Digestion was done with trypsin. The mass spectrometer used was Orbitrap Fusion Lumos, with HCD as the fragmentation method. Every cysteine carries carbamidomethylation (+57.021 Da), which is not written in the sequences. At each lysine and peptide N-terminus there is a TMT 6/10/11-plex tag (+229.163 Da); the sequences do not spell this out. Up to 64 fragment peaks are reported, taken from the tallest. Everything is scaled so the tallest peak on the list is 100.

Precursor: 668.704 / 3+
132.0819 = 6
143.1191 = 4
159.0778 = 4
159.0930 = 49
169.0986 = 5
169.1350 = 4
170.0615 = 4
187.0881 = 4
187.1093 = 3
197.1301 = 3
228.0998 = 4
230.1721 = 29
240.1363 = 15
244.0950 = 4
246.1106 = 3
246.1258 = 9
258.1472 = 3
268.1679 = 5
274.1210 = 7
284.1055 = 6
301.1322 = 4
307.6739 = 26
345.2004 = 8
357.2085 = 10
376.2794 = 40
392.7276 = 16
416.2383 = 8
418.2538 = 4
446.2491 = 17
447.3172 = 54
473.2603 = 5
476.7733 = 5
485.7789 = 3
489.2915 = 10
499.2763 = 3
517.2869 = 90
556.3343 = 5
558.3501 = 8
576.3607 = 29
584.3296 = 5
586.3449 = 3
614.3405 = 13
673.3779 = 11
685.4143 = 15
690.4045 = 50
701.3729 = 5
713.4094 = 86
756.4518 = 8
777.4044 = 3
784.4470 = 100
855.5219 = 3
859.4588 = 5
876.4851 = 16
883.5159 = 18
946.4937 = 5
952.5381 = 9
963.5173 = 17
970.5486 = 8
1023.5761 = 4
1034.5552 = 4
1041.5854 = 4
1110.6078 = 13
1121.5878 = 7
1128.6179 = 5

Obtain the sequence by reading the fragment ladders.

For precursor m/z 668.704 and charge 3+: neutral mass 2003.090 Da.

y series, C-terminal residue first, counted from water plus a proton (19.018):
y1 376.2794: +357.2616 = K(+229.16)
y2 447.3172: +71.0378 = A
y3 576.3607: +129.0435 = E
y4 690.4045: +114.0438 = N
y5 876.4851: +186.0806 = W
y6 963.5173: +87.0322 = S
y7 1034.5552: +71.0379 = A
y8 1121.5878: +87.0326 = S
Spacing between the final y ion and MH+: 882.51 = residues left unassigned

b series, read from the N-terminus, beginning at a proton (1.007):
b1 345.2004: +344.1931 = D with the terminal +229.16
b2 446.2491: +101.0487 = T
b3 517.2869: +71.0378 = A
b4 614.3405: +97.0536 = P
b5 713.4094: +99.0689 = V
b6 784.4470: +71.0376 = A
b7 883.5159: +99.0689 = V
b8 970.5486: +87.0327 = S
b9 1041.5854: +71.0368 = A
b10 1128.6179: +87.0325 = S

So the match is DTAPVAVSASWNEAK, and its mass works out to 2003.073 Da.

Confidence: 99%
Peak assignments: 784.4470 is b6 | 517.2869 is b3 | 713.4094 is b5 | 447.3172 is y2 | 690.4045 is y4 | 159.0930 is immonium W | 376.2794 is y1 | 576.3607 is y3 | 230.1721 is tag ion | 883.5159 is b7 | 446.2491 is b2 | 963.5173 is y6 | 876.4851 is y5 | 685.4143 is a5 | 240.1363 is int(AVS-H2O) | 614.3405 is b4 | 1110.6078 is b10-H2O | 673.3779 is y4-NH3 | 489.2915 is a3 | 246.1258 is int(SW-CO) | 952.5381 is b8-H2O | 970.5486 is b8 | 756.4518 is a6 | 345.2004 is b1 | 558.3501 is y3-H2O | 274.1210 is int(SW) | 1121.5878 is y8 | 1128.6179 is b10 | 169.0986 is int(AP) | 473.2603 is y6-H2O++ | 946.4937 is y6-NH3 | 268.1679 is int(APV) | 859.4588 is y5-NH3 | 228.0998 is int(SAS-H2O) | 159.0778 is int(SA) | 244.0950 is int(NE) | 1041.5854 is b9 | 1034.5552 is y7 | 169.1350 is int(PV-CO) | 301.1322 is int(WN) | 1023.5761 is b9-H2O | 418.2538 is a2 | 187.1093 is int(VS) | 855.5219 is a7 | 197.1301 is int(PV) | 499.2763 is b3-H2O | 586.3449 is a4 | 258.1472 is int(AVS) | 246.1106 is int(SAS)